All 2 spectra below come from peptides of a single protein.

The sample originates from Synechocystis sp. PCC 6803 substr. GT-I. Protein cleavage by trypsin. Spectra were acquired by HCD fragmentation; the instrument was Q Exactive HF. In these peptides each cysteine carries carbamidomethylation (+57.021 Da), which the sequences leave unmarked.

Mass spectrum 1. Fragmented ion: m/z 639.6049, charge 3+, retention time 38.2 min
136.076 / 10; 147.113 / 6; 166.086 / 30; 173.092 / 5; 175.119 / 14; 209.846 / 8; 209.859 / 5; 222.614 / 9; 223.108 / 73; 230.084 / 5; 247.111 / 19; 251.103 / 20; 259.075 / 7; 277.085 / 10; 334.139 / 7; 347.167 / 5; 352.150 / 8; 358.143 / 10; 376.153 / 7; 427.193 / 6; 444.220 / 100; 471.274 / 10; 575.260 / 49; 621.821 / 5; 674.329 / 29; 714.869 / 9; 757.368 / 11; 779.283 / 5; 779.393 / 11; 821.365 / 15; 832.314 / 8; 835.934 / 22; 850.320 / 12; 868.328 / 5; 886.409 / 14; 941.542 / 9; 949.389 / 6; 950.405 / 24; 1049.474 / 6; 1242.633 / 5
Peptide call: SYTADDGSAVEM(ox)VMPGDR
Reliability: 99%
Annotation:
136.076 / 10 immonium Y; 147.113 / 6 n/a; 166.086 / 30 n/a; 173.092 / 5 internal-TA; 175.119 / 14 y1; 209.846 / 8 n/a; 209.859 / 5 n/a; 222.614 / 9 y4^2+; 223.108 / 73 a2; 230.084 / 5 n/a; 247.111 / 19 internal-M(ox)V; 251.103 / 20 b2; 259.075 / 7 internal-EM(ox)-H2O; 277.085 / 10 internal-EM(ox); 334.139 / 7 b3-H2O; 347.167 / 5 y3; 352.150 / 8 b3; 358.143 / 10 internal-VEM(ox)-H2O; 376.153 / 7 internal-VEM(ox); 427.193 / 6 y4-NH3; 444.220 / 100 y4; 471.274 / 10 n/a; 575.260 / 49 y5; 621.821 / 5 n/a; 674.329 / 29 y6; 714.869 / 9 n/a; 757.368 / 11 y7-CH4SO; 779.283 / 5 b8-H2O; 779.393 / 11 n/a; 821.365 / 15 y7; 832.314 / 8 n/a; 835.934 / 22 n/a; 850.320 / 12 b9-H2O; 868.328 / 5 b9; 886.409 / 14 y8-CH4SO; 941.542 / 9 n/a; 949.389 / 6 b10-H2O; 950.405 / 24 y8; 1049.474 / 6 y9; 1242.633 / 5 n/a

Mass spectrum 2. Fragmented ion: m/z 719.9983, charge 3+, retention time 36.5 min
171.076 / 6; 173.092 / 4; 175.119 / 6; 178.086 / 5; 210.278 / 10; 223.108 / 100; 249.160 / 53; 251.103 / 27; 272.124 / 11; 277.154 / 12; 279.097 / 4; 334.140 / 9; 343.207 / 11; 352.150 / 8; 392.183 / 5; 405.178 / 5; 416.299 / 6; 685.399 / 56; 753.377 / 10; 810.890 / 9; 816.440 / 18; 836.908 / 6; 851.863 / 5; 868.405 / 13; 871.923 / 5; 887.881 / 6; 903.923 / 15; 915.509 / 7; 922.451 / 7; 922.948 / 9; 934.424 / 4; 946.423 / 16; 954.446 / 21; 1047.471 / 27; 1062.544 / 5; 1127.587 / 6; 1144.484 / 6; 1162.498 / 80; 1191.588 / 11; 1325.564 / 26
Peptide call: SYTADDGSAVEM(ox)VMPGDRIK
Reliability: 99%
Annotation:
171.076 / 6 n/a; 173.092 / 4 internal-TA; 175.119 / 6 n/a; 178.086 / 5 n/a; 210.278 / 10 n/a; 223.108 / 100 a2; 249.160 / 53 n/a; 251.103 / 27 b2; 272.124 / 11 n/a; 277.154 / 12 n/a; 279.097 / 4 n/a; 334.140 / 9 b3-H2O; 343.207 / 11 y6^2+; 352.150 / 8 b3; 392.183 / 5 n/a; 405.178 / 5 b4-H2O; 416.299 / 6 y3; 685.399 / 56 y6; 753.377 / 10 y14^2+; 810.890 / 9 y15^2+; 816.440 / 18 y7; 836.908 / 6 n/a; 851.863 / 5 n/a; 868.405 / 13 y16^2+; 871.923 / 5 y17-CH4SO^2+; 887.881 / 6 n/a; 903.923 / 15 y17^2+; 915.509 / 7 y8; 922.451 / 7 y18-CH4SO^2+; 922.948 / 9 y18-CH4SO^2+ iso1; 934.424 / 4 n/a; 946.423 / 16 n/a; 954.446 / 21 y18^2+; 1047.471 / 27 n/a; 1062.544 / 5 y9; 1127.587 / 6 y10-CH4SO; 1144.484 / 6 n/a; 1162.498 / 80 n/a; 1191.588 / 11 y10; 1325.564 / 26 n/a

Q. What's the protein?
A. Elongation factor Tu (tuf, P74227).

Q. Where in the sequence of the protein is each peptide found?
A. SYTADDGSAVEMVMPGDR (344-361), SYTADDGSAVEMVMPGDRIK (344-363).

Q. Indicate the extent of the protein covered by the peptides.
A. Residue count: 20 covered of 399 total (5%).